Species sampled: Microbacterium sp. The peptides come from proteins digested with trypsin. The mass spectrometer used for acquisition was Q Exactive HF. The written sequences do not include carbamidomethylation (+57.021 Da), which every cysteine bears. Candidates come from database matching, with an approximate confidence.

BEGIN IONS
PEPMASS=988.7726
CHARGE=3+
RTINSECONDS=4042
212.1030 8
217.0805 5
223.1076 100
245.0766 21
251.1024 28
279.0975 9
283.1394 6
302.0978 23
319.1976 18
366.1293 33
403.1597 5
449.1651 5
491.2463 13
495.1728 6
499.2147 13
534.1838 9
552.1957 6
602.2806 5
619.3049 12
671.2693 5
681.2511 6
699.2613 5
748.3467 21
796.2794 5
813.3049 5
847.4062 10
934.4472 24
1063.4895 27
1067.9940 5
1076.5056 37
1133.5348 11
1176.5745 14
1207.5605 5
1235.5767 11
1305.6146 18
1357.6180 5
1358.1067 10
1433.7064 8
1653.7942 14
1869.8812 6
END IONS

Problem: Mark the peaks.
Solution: 319.1976 -> y3; 491.2463 -> y5; 619.3049 -> y6; 748.3467 -> y7; 934.4472 -> y9; 1063.4895 -> y10; 1176.5745 -> y11; 1305.6146 -> y12; 1433.7064 -> y13; 1653.7942 -> y15; 1869.8812 -> y17; 1076.5056 -> y20++; 1133.5348 -> y21++; 1235.5767 -> y23++; 1357.6180 -> y25++; 251.1024 -> b2; 366.1293 -> b3; 495.1728 -> b4; 552.1957 -> b5; 699.2613 -> b6; 813.3049 -> b7; 602.2806 -> y6-NH3; 1067.9940 -> y20-NH3++; 534.1838 -> b5-H2O; 681.2511 -> b6-H2O; 796.2794 -> b7-NH3; 223.1076 -> a2; 671.2693 -> a6; 212.1030 -> int(NP); 217.0805 -> int(TD); 245.0766 -> int(DE); 279.0975 -> int(YD); 283.1394 -> int(PNA); 302.0978 -> int(DEG); 449.1651 -> int(DEGF); 499.2147 -> int(PNATD)

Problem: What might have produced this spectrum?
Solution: SYDEGFNPNATDGYKEIESVEQGDTAK
Posterior probability: 0.99